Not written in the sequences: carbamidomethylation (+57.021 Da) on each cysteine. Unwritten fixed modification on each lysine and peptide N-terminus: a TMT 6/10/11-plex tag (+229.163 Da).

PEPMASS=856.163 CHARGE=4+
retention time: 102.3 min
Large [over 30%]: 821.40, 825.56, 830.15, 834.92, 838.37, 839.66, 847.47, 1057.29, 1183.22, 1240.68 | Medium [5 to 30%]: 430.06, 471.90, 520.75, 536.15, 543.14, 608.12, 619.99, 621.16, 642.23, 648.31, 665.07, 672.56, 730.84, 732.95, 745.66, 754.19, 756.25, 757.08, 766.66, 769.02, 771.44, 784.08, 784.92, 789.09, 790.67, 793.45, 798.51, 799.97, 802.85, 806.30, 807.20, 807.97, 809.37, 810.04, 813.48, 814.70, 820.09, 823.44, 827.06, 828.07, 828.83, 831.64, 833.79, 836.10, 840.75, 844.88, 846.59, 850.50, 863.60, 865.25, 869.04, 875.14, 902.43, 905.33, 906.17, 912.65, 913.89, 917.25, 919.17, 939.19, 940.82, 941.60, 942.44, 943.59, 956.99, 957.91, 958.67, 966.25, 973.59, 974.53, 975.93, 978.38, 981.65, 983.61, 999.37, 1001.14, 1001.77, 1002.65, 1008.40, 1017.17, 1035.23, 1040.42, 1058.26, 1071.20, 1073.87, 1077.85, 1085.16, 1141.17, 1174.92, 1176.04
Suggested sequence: EALVNWDPVDQTVLANEQVNEYGCSWR, confident
Mods: only the fixed ones
Chemical formula: C147[13C]4H226N39[15N]O49S
Bonds covered: 12 of 26
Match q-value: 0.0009
From protein: Probable leucine--tRNA ligase, mitochondrial (Lars2, Q8VDC0)
Position in protein: 201-227
Observed mass: 3420.623 Da
Assigned peaks: 543.14 = b3+; 608.12 = y4+; 642.23 = b4+; 665.07 = y5+; 756.25 = b5+; 757.08 = b5+ iso1; 828.07 = y6+; 839.66 = b13-H2O++; 905.33 = b14++; 912.65 = y15++; 939.19 = y7-H2O+; 940.82 = b15++; 1040.42 = b7-NH3+; 1057.29 = b7+; 1058.26 = b7+ iso1; 1071.20 = y8+; 1183.22 = y20++; 1240.68 = y21++

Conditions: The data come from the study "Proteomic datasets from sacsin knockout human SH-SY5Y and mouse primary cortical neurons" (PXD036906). The sample was taken from Mus musculus. Proteins were subjected to digestion with trypsin. Dissociation method: CID. Low-resolution MS/MS; allow 0.5 m/z on fragment masses.